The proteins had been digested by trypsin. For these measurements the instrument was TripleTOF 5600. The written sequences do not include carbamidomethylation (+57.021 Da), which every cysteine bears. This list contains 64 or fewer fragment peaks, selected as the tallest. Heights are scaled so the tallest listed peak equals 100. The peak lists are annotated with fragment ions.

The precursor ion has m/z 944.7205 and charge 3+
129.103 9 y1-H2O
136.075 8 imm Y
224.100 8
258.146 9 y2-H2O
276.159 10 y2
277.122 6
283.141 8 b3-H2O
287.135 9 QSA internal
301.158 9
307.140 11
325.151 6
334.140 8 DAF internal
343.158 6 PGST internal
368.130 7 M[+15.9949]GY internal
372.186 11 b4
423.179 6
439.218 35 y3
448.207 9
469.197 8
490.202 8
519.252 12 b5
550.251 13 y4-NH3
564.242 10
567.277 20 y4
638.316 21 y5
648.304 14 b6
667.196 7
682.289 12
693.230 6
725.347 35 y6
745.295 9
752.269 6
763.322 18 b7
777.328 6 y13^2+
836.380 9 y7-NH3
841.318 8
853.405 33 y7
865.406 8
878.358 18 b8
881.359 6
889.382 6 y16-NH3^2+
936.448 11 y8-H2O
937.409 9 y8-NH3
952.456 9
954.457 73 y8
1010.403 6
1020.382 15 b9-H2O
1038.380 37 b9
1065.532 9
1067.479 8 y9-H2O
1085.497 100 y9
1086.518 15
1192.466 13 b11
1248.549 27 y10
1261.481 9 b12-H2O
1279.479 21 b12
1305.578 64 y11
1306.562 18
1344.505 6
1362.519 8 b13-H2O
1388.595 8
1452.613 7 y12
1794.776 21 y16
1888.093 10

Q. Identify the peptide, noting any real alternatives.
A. GKDAFEDDCPGSTM[+15.9949]GYMTQSAQYEK
Confidence: 0.99

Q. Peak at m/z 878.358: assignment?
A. The signal at m/z 878.358 corresponds to b8, namely the first 8 residues (GKDAFEDD), charge 1+.